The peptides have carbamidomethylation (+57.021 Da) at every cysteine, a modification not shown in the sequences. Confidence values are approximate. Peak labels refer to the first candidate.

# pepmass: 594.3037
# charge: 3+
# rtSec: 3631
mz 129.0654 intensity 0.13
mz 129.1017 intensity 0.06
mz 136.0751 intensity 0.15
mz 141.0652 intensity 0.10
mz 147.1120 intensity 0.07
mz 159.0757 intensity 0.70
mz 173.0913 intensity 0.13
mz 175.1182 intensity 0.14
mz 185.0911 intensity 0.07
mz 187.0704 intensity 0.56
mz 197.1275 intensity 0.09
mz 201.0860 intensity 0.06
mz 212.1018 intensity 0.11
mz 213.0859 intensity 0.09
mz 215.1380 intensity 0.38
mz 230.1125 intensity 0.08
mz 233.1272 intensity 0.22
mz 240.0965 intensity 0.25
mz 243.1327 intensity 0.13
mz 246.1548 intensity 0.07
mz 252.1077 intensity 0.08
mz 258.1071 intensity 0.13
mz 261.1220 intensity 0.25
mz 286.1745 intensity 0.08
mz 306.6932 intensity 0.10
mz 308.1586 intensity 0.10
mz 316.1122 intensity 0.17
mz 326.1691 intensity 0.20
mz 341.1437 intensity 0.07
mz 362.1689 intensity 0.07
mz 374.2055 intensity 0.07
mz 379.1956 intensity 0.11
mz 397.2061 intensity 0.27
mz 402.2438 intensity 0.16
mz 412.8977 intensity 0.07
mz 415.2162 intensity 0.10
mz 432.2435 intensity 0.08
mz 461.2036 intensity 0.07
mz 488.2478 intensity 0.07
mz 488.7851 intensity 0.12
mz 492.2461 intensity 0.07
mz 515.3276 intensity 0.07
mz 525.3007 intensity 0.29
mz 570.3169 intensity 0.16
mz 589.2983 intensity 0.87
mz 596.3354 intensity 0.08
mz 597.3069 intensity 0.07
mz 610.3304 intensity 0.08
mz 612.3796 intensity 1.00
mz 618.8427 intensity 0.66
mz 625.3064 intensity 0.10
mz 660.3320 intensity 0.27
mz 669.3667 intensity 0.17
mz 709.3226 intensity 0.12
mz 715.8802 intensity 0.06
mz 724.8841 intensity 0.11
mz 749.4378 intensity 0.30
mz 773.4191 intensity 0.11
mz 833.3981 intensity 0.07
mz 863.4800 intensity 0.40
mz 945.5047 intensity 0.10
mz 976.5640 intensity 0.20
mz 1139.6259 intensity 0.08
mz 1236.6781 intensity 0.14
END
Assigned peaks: y1 175.1182 | y2 246.1548 | y4 402.2438 | y5 515.3276 | y6 612.3796 | y6^2 306.6932 | y7 749.4378 | y8 863.4800 | y8^2 432.2435 | y9 976.5640 | y9^2 488.7851 | y10 1139.6259 | y10^2 570.3169 | y11 1236.6781 | y11^2 618.8427 | y12^2 669.3667 | b2 187.0704 | b3 316.1122 | y11-NH3^2 610.3304 | y13-NH3^2 724.8841 | a2 159.0757 | int(AE-CO) 173.0913 | int(AE) 201.0860 | int(QT-H2O) 212.1018 | int(QT) 230.1125 | int(PY-CO) 233.1272 | int(EQ-H2O) 240.0965 | int(NH) 252.1077 | int(EQ) 258.1071 | int(PY) 261.1220 | int(TPY) 362.1689 | int(PYI) 374.2055 | int(PYIN) 488.2478 | int(PYINH) 625.3064 | immonium Y 136.0751
Peptide call: DAEQTPYINHPIGVAR [99%]
Elemental formula: C78H121N23O25
Calculated monoisotopic mass: 1779.8904 Da
Error: -0.6 ppm
Backbone bonds with an ion: 13 of 15
Protein match: Guanosine-3',5'-bis(diphosphate) 3'-pyrophosphohydrolase MESH1 (HDDC3, A0A671U510)
Precursor neutral mass: 1779.889 Da
Stretches of unproven order: D1-A2, G13-V14

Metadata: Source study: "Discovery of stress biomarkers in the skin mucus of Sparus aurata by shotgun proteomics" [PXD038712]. Material from Sparus aurata was analysed. Gilthead seabream were exposed to mild and more intense levels of different stressors (overcrowding, repeated net-handling, hypoxia) in triplicate tanks, with four fish per tank sampled. Skin mucus proteomes were profiled by shotgun proteomics to find minimally invasive stress biomarkers and stress-related pathway changes. Sample conditions: material: skin mucus; treatment: hypoxia. Peptides were produced with trypsin as the protease. Mass spectrometer: Q Exactive.